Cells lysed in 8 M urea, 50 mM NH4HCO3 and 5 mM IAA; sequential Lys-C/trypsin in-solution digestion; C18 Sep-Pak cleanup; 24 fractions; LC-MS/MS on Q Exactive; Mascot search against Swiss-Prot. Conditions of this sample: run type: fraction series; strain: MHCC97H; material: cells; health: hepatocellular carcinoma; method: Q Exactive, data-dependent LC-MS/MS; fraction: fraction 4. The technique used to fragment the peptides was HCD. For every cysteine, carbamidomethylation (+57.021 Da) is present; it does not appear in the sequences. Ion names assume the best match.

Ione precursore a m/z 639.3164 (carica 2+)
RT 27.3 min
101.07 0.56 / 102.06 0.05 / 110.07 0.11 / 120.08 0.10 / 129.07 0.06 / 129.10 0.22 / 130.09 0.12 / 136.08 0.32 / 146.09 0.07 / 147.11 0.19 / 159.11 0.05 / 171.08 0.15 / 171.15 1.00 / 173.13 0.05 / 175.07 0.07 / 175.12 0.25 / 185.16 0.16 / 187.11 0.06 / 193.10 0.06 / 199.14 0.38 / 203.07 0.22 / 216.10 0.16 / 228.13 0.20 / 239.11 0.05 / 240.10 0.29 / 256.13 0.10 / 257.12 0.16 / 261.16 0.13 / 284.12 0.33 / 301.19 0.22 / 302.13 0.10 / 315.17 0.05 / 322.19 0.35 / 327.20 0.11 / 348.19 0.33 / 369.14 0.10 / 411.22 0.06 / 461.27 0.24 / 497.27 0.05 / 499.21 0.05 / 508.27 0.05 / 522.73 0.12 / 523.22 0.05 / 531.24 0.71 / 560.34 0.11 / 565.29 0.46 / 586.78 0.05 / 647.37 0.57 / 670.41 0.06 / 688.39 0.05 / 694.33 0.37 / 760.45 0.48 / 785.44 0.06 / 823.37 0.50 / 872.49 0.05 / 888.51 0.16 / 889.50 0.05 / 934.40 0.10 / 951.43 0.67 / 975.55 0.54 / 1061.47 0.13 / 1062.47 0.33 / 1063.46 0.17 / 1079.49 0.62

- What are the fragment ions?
  175.12 [y(1)], 322.19 [y(2)], 508.27 [y(3)], 565.29 [y(4)], 694.33 [y(5)], 823.37 [y(6)], 951.43 [y(7)], 1079.49 [y(8)], 199.14 [b(2)], 327.20 [b(3)], 934.40 [y(7)-NH3], 1061.47 [y(8)-H2O], 1062.47 [y(8)-NH3], 531.24 [y(8)-H2O 2+], 171.15 [a(2)], 228.13 [internal-VQ], 257.12 [internal-QQ], 101.07 [immonium Q], 102.06 [immonium E], 120.08 [immonium F]

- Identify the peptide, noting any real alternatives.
  VVQQEEGWFR, firm, 99%

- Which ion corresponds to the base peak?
  The peak at m/z 171.15 is a(2): the first 2 residues (VV), charge 1+, minus CO.